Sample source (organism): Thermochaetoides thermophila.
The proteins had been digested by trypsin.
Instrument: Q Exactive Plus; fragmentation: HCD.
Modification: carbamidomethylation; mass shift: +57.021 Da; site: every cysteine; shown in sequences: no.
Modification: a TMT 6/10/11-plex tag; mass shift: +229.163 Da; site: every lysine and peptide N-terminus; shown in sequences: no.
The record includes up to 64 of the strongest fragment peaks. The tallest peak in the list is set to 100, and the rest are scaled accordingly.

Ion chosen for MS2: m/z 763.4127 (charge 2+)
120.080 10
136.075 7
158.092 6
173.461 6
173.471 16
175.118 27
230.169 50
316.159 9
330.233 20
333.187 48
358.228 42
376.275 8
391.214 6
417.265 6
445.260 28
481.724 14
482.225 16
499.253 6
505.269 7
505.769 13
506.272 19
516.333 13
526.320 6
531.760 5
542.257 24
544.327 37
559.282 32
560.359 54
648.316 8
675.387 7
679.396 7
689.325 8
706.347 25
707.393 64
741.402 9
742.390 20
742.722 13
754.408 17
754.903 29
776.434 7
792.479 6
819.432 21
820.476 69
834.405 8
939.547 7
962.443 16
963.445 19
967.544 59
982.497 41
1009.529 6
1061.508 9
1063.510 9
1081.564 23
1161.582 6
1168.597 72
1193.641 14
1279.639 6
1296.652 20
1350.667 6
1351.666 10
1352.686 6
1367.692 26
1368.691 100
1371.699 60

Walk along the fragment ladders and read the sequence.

The 2+ precursor at m/z 763.4127 corresponds to a neutral mass of 1524.811 Da.

y series (read from the C-terminus; start 19.018, water plus a proton):
y1 175.118: +156.100 = R
y3 333.187: +158.069 = possibly A + S, or G + T
y5 559.282: +226.095 = possibly E + P
y6 706.347: +147.065 = F
y7 819.432: +113.085 = L/I
y8 982.497: +163.065 = Y
y9 1081.564: +99.067 = V
y10 1168.597: +87.033 = S
Gap from the last y ion to MH+: 357.22 = Q with the terminal +229.16

b series (read from the N-terminus; start 1.007, a proton):
b1 358.228: +357.221 = Q with the terminal +229.16
b2 445.260: +87.032 = S
b3 544.327: +99.067 = V
b4 707.393: +163.066 = Y
b5 820.476: +113.083 = L/I
b6 967.544: +147.068 = F
b8 1193.641: +226.097 = possibly E + P
MH+ - H2O - last b ion: 314.17 = a gap (residues unknown)

Sequence with mass gaps: QSVYLF<226.097><158.069>R. I and L are not distinguished.

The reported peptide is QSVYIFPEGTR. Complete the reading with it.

226.097 = PE (calculated 226.095)
158.069 = GT (calculated 158.069)
Calculated mass 1524.814 Da; observed 1524.811 Da.

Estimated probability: 99%
Identified fragments: 120.080 (F immonium), 136.075 (Y immonium), 158.092 (y1-17), 175.118 (y1), 230.169 (cleaved tag), 316.159 (y3-17), 330.233 (a1), 333.187 (y3), 358.228 (b1), 417.265 (a2), 445.260 (b2), 516.333 (a3), 526.320 (b3-18), 542.257 (y5-17), 544.327 (b3), 559.282 (y5), 679.396 (a4), 689.325 (y6-17), 706.347 (y6), 707.393 (b4), 754.408 (precursor-18(2+)), 754.903 (precursor-17(2+)), 792.479 (a5), 819.432 (y7), 820.476 (b5), 939.547 (a6), 967.544 (b6), 982.497 (y8), 1081.564 (y9), 1168.597 (y10), 1193.641 (b8)